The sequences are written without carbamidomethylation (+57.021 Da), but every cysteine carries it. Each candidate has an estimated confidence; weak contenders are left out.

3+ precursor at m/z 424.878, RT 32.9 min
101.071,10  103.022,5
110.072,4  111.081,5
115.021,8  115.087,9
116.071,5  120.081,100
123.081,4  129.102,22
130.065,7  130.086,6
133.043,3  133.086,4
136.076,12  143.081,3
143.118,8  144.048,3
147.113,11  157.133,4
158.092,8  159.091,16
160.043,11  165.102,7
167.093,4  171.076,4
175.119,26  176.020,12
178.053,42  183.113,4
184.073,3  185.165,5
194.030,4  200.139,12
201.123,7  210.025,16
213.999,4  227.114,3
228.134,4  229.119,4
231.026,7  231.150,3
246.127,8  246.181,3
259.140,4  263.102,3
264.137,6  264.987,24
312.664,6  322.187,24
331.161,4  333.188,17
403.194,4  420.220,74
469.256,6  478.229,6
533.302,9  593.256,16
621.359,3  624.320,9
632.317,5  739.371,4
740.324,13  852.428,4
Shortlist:
1) KSDFDFISGTR 0.99
Mods: none | Monoisotopic mass: 1271.6146 Da | Matched intensity: 42% | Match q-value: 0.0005 | Measured neutral mass: 1271.612 Da
Labelled peaks: 175.119: y1, 333.188: y3, 420.220: y4, 533.302: y5, 331.161: b3, 478.229: b4, 593.256: b5, 740.324: b6, 158.092: y1-NH3, 259.140: y2-NH3, 403.194: y4-NH3, 183.113: IS-H2O internal, 201.123: IS internal, 263.102: DF internal, 120.081: imm. F

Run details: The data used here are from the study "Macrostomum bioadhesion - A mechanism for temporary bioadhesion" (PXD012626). The specimen is from Macrostomum lignano. Experimental condition: strain: DV1; material: adhesive footprints. Digest: trypsin. Acquisition: HCD on Q Exactive.